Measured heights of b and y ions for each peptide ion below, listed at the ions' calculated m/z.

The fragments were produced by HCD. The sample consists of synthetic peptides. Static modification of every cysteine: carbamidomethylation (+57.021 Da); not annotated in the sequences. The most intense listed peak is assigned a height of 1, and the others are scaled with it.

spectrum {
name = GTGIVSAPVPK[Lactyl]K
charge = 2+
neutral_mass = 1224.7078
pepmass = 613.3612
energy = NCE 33
ProductMz	Int.	annotation
147.11	0.030	y1
159.08	0.029	b2
216.10	0.038	b3
329.18	0.096	b4
347.23	0.046	y2
356.22	0.005	y6²⁺
428.25	0.026	b5
444.28	1.000	y3
515.28	0.008	b6
540.31	0.007	b11²⁺
543.35	0.023	y4
640.40	0.277	y5
683.37	0.004	b8
711.44	0.092	y6
782.44	0.004	b9
798.47	0.290	y7
897.54	0.285	y8
1010.62	0.007	y9
1067.65	0.025	y10
}

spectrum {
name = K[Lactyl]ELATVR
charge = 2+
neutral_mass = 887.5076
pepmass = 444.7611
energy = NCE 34
ProductMz	Int.	annotation
175.12	0.498	y1
223.64	0.007	y4²⁺
274.19	0.179	y2
330.17	0.196	b2
375.24	0.150	y3
443.25	0.080	b3
446.27	0.986	y4
514.29	0.007	b4
559.36	1.000	y5
615.33	0.003	b5
688.40	0.613	y6
}

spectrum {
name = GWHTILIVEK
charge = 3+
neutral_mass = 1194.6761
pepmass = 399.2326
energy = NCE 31
ProductMz	Int.	annotation
147.11	0.797	y1
188.12	0.044	y3²⁺
241.61	0.014	b4²⁺
244.11	0.039	b2
244.66	0.076	y4²⁺
276.16	0.655	y2
298.15	0.094	b5²⁺
301.20	0.015	y5²⁺
354.70	0.003	b6²⁺
357.74	0.008	y6²⁺
375.22	1.000	y3
381.17	0.481	b3
411.24	0.017	b7²⁺
476.79	0.062	y8²⁺
482.21	0.417	b4
488.31	0.875	y4
595.30	0.325	b5
601.39	0.295	y5
708.38	0.350	b6
714.48	0.019	y6
815.52	0.023	y7
821.47	0.030	b7
}